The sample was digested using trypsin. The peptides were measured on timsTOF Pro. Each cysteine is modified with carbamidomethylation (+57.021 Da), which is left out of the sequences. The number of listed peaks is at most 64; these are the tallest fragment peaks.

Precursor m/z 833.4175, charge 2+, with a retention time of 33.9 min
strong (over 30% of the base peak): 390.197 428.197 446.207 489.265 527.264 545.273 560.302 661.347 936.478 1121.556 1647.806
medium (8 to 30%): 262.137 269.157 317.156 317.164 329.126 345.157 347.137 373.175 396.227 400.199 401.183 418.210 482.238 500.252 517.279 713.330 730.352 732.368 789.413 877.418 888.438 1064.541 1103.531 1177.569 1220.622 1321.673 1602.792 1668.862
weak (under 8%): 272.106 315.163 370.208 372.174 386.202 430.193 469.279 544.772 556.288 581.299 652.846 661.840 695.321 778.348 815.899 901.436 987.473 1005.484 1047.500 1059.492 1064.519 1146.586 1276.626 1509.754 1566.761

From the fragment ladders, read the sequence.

The precursor sits at m/z 833.4175 with charge 2+, so the neutral mass is 1664.820 Da.

y ladder, starting at 19.018 for water plus a proton, read from the C-terminus:
y2 262.137: +243.119 = perhaps D + K, or G + W, or R + S (order unknown)
y3 390.197: +128.060 = Q
y4 489.265: +99.068 = V
y5 560.302: +71.037 = A
y6 661.347: +101.045 = T
y7 789.413: +128.066 = Q
y8 936.478: +147.065 = F
y9 1064.541: +128.063 = Q
y10 1121.556: +57.015 = G
y11 1220.622: +99.066 = V
y12 1321.673: +101.051 = T
y14 1509.754: +188.081 = perhaps G + M, or S + T (order unknown)
y15 1566.761: +57.007 = G
MH+ minus the last y ion: 99.07 = V

b-ion ladder, read starting at the N-terminus, from a single proton (1.007):
b(n) 345.157: +344.150 = an unresolved gap
b(n) 446.207: +101.050 = T
b(n) 545.273: +99.066 = V
b(n) 730.352: +185.079 = perhaps A + N, or G + Q (order unknown)
b(n) 877.418: +147.066 = F
b(n) 1005.484: +128.066 = Q
b(n) 1177.569: +172.085 = perhaps A + T (order unknown)
b(n) 1276.626: +99.057 = V
Difference between MH+ less water and the last b ion: 371.19 = an unresolved gap

Reading, N- to C-terminus: VG[188.081 Da]TVGQFQTAVQ[243.119 Da] (unresolved stretches are given as masses).

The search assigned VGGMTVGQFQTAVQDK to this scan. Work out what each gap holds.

The gap of 188.081 is GM, calculated 188.062.
The gap of 243.119 is DK, calculated 243.122.
Total: 1664.819 Da calculated, 1664.820 Da from the precursor.

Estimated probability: 0.99
Marked peaks: y10 (1121.56), b6-H2O (527.26), y6 (661.35), y8 (936.48), y4 (489.27), b5-H2O (428.20), b5 (446.21), y5 (560.30), y3 (390.20), b6 (545.27), a6 (517.28), y7 (789.41), y11 (1220.62), y10-H2O (1103.53), b8 (730.35), y12 (1321.67), int. GGMT (347.14), a5 (418.21), b8-NH3 (713.33), b4 (345.16), y3-NH3 (373.18), a4 (317.16), y9 (1064.54), y2 (262.14), b12 (1177.57), b9 (877.42), b10 (1005.48), b10-H2O (987.47), y15 (1566.76), b13 (1276.63), y9-NH3 (1047.50), int. TVGQ (386.20), y14 (1509.75)